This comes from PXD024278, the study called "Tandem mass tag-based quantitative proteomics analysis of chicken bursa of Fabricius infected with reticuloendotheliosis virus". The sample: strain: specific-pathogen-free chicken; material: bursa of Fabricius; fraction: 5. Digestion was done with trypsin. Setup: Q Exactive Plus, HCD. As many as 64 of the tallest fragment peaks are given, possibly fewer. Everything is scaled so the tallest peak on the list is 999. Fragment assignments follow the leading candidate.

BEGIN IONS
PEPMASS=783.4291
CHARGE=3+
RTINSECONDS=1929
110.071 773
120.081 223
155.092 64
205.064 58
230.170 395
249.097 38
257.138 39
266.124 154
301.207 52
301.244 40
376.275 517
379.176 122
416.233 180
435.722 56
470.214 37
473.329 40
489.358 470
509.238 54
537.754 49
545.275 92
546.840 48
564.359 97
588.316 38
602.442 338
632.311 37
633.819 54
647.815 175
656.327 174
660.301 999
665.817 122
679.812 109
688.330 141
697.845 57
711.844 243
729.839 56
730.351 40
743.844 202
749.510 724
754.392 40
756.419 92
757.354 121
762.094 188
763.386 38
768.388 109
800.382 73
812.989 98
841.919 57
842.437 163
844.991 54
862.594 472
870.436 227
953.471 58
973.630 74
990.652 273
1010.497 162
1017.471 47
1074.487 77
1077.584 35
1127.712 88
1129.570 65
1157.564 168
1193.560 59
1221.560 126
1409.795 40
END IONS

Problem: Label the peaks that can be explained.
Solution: 376.275 -> y1; 489.358 -> y2; 602.442 -> y3; 749.510 -> y4; 862.594 -> y5; 990.652 -> y6; 1127.712 -> y7; 564.359 -> y7^2; 844.991 -> y12^2; 301.207 -> b1; 416.233 -> b2; 545.275 -> b3; 660.301 -> b4; 757.354 -> b5; 870.436 -> b6; 1017.471 -> b7; 1074.487 -> b8; 1221.560 -> b9; 679.812 -> b10^2; 743.844 -> b11^2; 800.382 -> b12^2; 973.630 -> y6-NH3; 812.989 -> y12-CH4SO^2; 953.471 -> b7-CH4SO; 1010.497 -> b8-CH4SO; 1157.564 -> b9-CH4SO; 632.311 -> a4; 842.437 -> a6; 1193.560 -> a9; 762.094 -> prec-CH4SO^3; 205.064 -> M[+15.9949]G internal; 266.124 -> HQ internal; 470.214 -> GFHQ internal; 110.071 -> immonium H; 120.081 -> immonium F; 230.170 -> tag ion

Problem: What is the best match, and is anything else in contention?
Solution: [+229.1629]-ADEDPIM[+15.9949]GFHQIFLLK[+229.1629] (99%)